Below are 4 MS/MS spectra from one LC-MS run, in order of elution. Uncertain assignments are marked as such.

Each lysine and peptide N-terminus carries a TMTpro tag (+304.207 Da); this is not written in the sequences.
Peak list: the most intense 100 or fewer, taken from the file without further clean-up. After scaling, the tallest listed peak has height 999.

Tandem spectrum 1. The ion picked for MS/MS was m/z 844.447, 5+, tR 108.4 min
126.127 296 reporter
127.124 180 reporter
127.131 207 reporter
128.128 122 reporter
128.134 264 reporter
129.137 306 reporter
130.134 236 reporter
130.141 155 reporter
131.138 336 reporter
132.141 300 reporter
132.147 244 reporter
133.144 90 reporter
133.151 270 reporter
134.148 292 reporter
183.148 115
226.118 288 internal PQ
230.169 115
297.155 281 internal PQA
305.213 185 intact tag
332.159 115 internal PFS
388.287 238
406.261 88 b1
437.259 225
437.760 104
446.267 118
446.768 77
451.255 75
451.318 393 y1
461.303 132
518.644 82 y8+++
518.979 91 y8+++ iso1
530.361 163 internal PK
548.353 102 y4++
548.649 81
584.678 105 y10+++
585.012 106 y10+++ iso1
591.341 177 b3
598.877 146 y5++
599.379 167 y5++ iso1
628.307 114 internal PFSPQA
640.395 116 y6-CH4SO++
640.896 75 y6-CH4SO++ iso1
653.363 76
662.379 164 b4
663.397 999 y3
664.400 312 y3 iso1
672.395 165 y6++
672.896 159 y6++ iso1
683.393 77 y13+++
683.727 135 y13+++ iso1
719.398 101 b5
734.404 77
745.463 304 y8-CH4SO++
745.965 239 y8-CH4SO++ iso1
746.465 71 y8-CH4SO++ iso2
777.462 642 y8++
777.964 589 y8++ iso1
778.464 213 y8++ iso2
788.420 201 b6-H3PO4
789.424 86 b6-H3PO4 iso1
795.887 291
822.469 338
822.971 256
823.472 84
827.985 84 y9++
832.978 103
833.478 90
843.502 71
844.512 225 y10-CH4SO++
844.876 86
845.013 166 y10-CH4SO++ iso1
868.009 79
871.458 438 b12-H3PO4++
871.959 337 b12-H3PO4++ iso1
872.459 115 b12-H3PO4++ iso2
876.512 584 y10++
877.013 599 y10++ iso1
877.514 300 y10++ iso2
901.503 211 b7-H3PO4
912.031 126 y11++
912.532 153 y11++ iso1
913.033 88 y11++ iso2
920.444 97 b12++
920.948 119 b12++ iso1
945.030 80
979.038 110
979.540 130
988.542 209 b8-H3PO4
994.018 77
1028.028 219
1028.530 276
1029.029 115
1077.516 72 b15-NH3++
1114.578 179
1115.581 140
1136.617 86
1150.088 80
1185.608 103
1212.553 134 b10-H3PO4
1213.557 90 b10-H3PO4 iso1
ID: TGQAGS[Phospho]LSGS[Phospho]PKPFSPQAPTPIM[Oxidation]TKPDK, probability 95%

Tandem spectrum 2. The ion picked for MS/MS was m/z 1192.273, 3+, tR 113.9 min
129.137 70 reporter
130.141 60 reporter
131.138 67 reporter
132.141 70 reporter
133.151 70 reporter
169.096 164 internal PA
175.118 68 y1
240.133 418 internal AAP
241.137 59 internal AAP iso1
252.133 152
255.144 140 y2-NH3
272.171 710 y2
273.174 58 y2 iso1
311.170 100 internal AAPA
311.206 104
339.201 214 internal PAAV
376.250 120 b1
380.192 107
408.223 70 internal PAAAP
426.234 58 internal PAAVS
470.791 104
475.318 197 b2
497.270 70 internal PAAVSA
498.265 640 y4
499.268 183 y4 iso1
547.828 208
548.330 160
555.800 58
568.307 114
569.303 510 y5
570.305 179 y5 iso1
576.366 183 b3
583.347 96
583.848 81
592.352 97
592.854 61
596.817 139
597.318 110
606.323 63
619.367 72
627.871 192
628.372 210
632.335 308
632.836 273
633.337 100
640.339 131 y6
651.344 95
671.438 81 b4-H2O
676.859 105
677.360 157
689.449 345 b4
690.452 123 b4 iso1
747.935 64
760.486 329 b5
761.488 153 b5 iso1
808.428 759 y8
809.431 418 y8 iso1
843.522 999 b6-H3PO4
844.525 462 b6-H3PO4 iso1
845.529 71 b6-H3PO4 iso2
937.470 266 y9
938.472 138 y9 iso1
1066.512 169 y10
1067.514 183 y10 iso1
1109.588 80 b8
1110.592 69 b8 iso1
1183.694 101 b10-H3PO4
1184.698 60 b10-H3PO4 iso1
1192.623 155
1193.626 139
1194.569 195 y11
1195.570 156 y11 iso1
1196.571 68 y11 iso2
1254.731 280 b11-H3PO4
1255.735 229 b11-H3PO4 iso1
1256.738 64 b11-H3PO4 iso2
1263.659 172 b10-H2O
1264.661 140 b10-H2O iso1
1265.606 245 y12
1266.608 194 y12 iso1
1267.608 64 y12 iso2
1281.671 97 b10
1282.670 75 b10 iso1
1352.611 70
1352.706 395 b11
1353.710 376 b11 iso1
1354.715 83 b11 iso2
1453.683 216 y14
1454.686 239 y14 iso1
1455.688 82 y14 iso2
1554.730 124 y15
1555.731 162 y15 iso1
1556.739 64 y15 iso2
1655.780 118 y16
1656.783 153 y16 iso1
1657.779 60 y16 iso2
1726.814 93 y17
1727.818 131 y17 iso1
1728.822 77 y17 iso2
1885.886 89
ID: AVTIAT[Phospho]PATAAPAAVSAATTTSAQEEPAAAPEPR, probability 99%

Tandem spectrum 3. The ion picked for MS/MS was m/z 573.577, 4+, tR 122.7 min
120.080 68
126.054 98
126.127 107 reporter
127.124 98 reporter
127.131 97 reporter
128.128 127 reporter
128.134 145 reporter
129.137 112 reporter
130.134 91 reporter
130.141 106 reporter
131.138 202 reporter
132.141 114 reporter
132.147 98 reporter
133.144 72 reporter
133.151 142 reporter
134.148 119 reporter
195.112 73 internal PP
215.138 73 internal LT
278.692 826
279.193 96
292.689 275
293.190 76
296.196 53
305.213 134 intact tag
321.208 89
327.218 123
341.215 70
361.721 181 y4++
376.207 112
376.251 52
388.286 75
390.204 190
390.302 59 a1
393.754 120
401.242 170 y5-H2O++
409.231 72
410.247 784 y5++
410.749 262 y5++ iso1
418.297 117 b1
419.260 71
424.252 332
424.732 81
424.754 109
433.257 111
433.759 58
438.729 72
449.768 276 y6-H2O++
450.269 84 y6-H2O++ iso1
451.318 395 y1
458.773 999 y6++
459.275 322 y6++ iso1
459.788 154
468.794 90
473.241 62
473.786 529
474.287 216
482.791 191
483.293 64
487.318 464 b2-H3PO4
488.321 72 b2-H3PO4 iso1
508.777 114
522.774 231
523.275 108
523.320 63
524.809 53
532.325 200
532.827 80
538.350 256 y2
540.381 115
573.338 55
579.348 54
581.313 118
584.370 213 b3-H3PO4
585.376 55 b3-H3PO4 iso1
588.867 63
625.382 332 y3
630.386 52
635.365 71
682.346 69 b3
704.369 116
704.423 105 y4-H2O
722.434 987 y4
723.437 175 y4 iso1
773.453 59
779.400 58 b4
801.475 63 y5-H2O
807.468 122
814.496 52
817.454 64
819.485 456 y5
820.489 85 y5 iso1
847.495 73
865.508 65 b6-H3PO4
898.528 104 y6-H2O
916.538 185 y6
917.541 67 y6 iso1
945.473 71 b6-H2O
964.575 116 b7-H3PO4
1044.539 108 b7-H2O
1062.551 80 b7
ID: IS[Phospho]PPPSVVLTPPPSSK, probability 99%

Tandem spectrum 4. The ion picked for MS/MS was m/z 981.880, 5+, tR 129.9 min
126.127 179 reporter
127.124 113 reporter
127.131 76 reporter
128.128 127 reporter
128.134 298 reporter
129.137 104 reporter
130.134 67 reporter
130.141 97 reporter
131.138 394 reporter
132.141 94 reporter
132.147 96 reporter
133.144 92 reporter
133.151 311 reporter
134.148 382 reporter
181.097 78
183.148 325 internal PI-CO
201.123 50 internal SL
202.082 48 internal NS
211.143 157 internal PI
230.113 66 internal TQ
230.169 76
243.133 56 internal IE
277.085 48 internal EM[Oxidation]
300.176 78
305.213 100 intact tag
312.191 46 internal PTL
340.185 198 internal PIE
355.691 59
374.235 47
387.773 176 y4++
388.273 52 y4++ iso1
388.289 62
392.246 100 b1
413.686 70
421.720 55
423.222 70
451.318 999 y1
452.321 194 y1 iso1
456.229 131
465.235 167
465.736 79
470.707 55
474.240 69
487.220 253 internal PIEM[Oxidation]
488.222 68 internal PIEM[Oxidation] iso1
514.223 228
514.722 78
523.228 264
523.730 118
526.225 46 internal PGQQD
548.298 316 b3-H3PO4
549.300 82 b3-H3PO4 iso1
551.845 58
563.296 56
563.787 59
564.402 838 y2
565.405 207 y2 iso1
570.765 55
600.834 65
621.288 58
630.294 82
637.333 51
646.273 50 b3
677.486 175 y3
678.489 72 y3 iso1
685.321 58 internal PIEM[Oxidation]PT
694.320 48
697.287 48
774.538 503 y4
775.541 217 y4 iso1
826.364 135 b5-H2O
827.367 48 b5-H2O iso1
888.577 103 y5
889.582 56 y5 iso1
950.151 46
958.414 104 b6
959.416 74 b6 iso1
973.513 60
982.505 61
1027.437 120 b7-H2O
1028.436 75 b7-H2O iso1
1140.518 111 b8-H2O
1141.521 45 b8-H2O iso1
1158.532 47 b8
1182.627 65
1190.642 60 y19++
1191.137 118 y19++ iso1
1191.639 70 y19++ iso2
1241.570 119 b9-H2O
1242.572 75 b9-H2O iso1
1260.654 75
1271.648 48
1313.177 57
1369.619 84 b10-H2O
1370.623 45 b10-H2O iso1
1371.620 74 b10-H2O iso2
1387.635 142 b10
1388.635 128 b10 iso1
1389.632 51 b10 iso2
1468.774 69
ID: SSS[Phospho]PTNSLTQPIEM[Oxidation]PTLSSS[Phospho]PTEERPTVGPGQQDNPLLK, probability 45%; SSS[Phospho]PTNSLTQPIEM[Oxidation]PTLS[Phospho]SSPTEERPTVGPGQQDNPLLK, probability 10%; SSS[Phospho]PTNSLT[Phospho]QPIEM[Oxidation]PTLSSSPTEERPTVGPGQQDNPLLK, probability 10%; SSS[Phospho]PTNSLTQPIEM[Oxidation]PTLSS[Phospho]SPTEERPTVGPGQQDNPLLK, probability 10%
Same sequence; the site is what is uncertain.

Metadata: TMT-labelled peptides enriched for phosphopeptides (pS/pT/pY), fractionated, analysed by LC-MS with a 180 min gradient. Sample details: fraction: 1. The proteins were cleaved with trypsin. These are HCD spectra.